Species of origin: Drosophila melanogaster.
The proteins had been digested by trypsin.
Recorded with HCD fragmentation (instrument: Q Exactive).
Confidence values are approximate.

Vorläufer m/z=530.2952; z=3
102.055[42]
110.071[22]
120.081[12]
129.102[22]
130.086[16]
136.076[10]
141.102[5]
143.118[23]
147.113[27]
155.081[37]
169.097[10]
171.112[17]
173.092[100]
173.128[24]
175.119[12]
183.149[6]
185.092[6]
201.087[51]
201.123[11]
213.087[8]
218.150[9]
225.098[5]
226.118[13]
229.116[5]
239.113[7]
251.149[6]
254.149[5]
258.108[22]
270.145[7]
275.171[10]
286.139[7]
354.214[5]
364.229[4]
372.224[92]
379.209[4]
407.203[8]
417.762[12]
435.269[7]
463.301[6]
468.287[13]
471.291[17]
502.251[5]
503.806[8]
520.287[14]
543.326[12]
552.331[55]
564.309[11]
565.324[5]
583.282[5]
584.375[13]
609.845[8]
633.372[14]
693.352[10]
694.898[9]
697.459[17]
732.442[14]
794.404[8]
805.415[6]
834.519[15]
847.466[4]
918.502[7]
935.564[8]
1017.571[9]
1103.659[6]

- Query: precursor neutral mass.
  Result 1587.864 Da; calc: (m/z − 1.00728) × 3.

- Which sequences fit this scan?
  AEGLDPATHLIVPGAK (0.99)

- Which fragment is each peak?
  a2 173.092; y4 372.224; y11^2+ 552.331; b2 201.087; imm E 102.055; internal-PG 155.081; y1 147.113; internal-GL-CO 143.118; imm H 110.071; b3 258.108; y1-H2O 129.102; y7 697.459; internal-GL 171.112; y5 471.291; y1-NH3 130.086; y8 834.519; internal-PATHLI 633.372; internal-PATHL 520.287; internal-PGA 226.118; y9^2+ 468.287; y6 584.375; y8^2+ 417.762; y11-H2O^2+ 543.326; y2-NH3 201.123; y3 275.171; internal-PA 169.097; y14^2+ 694.898; y2 218.150; internal-PATH 407.203; y10^2+ 503.806; y9 935.564; y12^2+ 609.845; internal-DP 213.087; internal-PAT 270.145; internal-GLD 286.139; internal-TH 239.113; internal-HLIV 463.301; y11 1103.659; internal-DP-CO 185.092; internal-HL 251.149; internal-PA-CO 141.102; y4-H2O 354.214; internal-VPG 254.149; internal-LD 229.116